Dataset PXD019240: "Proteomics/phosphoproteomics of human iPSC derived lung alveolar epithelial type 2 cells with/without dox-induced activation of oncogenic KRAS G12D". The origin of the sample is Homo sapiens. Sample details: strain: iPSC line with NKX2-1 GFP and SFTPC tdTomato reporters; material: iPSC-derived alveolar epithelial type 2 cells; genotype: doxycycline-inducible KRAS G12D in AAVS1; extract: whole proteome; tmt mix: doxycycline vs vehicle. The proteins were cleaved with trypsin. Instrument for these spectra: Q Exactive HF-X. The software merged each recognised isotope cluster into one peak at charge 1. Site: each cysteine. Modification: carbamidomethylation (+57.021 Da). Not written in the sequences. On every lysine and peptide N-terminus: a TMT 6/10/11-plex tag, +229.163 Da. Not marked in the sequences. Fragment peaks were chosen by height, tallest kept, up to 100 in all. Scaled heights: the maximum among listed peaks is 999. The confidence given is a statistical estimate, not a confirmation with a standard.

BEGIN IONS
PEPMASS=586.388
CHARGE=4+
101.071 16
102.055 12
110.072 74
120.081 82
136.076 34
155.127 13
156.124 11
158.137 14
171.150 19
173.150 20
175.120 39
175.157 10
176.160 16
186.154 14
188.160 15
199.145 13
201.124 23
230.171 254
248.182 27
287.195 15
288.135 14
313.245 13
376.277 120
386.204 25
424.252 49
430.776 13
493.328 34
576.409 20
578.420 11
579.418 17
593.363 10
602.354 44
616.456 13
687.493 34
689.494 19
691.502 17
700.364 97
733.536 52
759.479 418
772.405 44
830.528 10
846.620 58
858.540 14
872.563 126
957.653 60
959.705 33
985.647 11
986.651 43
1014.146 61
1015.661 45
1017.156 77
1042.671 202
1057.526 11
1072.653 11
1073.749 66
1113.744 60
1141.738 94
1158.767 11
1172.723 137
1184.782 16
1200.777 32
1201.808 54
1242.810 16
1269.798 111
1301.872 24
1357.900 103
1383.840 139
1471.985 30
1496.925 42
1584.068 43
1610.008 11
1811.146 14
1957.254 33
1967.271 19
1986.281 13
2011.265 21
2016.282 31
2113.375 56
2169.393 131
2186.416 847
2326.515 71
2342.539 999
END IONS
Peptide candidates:
1. GKDLIGVQNLLKK, probability 99%
Mods: only the fixed ones | Elemental formula: C96[13C]16H196N22[15N]4O26 | Calculated mass: 2341.5232 Da | Share of listed intensity explained: 55% | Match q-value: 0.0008 | Protein: Spectrin alpha chain, non-erythrocytic 1 (SPTAN1, Q13813) | Species: Homo sapiens
Fragment ions: 101.071 = Imm-Q | 230.171 = tag ion | 287.195 = b1 | 376.277 = y1 | 493.328 = b5(2+) | 616.456 = a2 | 733.536 = y2 | 759.479 = b3 | 846.620 = y3 | 872.563 = b4 | 957.653 = a5 | 959.705 = y4 | 985.647 = b5 | 1042.671 = b6 | 1073.749 = y5 | 1113.744 = a7 | 1141.738 = b7 | 1184.782 = y6-NH3 | 1201.808 = y6 | 1269.798 = b8 | 1357.900 = y8 | 1383.840 = b9 | 1496.925 = b10 | 1584.068 = y10 | 1610.008 = b11 | 1967.271 = b12 | 2342.539 = p